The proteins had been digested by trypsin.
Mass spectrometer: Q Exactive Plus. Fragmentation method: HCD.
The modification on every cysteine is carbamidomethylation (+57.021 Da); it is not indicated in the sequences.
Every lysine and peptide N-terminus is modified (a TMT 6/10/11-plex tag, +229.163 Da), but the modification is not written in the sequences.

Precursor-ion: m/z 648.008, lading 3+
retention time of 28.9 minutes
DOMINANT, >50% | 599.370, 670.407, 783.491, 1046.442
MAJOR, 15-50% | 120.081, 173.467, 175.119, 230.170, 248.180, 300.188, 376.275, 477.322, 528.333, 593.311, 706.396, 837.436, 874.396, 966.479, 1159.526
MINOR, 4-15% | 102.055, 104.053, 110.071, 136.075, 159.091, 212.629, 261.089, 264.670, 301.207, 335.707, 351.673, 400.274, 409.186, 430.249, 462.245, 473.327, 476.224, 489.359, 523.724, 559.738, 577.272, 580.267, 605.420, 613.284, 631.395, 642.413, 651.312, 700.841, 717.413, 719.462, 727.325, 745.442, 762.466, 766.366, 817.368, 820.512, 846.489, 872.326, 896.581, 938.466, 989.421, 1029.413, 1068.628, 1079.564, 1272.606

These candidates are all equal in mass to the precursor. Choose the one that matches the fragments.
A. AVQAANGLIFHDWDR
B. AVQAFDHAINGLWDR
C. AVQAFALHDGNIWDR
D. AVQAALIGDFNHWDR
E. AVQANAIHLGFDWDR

D - AVQAALIGDFNHWDR. b and y ions matched: 8 for A, 6 for B, 6 for C, 19 for D and 6 for E.

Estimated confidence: 0.99
Peak annotations: y1 175.119; y3 476.224; y4 613.284; y5 727.325; y6 874.396; y7 989.421; y8 1046.442; y8(2+) 523.724; y9 1159.526; y9(2+) 580.267; y10 1272.606; b1 301.207; b2 400.274; b3 528.333; b4 599.370; b5 670.407; b6 783.491; b7 896.581; b9 1068.628; y8-NH3 1029.413; a5 642.413; imm H 110.071; imm F 120.081; imm W 159.091; cleaved tag 230.170